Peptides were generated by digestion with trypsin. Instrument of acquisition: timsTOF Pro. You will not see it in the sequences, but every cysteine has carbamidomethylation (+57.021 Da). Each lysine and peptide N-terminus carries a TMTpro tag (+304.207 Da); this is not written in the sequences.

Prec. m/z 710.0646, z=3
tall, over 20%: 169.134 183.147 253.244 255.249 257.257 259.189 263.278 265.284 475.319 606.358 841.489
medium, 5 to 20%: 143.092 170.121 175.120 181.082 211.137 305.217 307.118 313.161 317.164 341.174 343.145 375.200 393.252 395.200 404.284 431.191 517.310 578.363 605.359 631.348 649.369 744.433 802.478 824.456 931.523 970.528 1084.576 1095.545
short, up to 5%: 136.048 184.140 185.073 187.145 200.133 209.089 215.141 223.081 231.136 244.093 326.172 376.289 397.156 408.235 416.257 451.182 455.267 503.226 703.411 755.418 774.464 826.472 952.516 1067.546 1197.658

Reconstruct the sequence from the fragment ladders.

Precursor neutral mass is 2127.172 Da (m/z 710.0646, charge state 3+).

y series read C-terminus first; origin at water plus a proton (19.018):
y1 175.120: +156.102 = R
y3 416.257: +241.137 = possibly L/I + Q
y4 517.310: +101.053 = T
y5 631.348: +114.038 = N
y6 744.433: +113.085 = L/I
y7 841.489: +97.056 = P
y8 970.528: +129.039 = E
y9 1084.576: +114.048 = N
y10 1197.658: +113.082 = L/I
Subtracting the last y ion from MH+: 930.52 = unidentified residues

The b series goes from the N-terminus, and its starting value is a proton (1.007):
b1 404.284: +403.277 = V with the terminal +304.21
b2 475.319: +71.035 = A
b3 606.358: +131.039 = M
b4 703.411: +97.053 = P
b5 802.478: +99.067 = V
b6 931.523: +129.045 = E

Partial sequence: VAMPVELNEPLNT[gap 241.137]R. Mass does not tell L from I, so L stands for either.

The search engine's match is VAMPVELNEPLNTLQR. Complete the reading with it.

- LQ: calculated 241.143, observed 241.137
Total: 2127.168 Da calculated, 2127.172 Da from the precursor.

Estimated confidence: almost certain, 99%
Matched peaks: 175.120 [y1] | 416.257 [y3] | 517.310 [y4] | 631.348 [y5] | 744.433 [y6] | 841.489 [y7] | 970.528 [y8] | 1084.576 [y9] | 1197.658 [y10] | 404.284 [b1] | 475.319 [b2] | 606.358 [b3] | 703.411 [b4] | 802.478 [b5] | 931.523 [b6] | 824.456 [y7-NH3] | 952.516 [y8-H2O] | 1067.546 [y9-NH3] | 376.289 [a1] | 578.363 [a3] | 244.093 [internal NE] | 326.172 [internal PVE]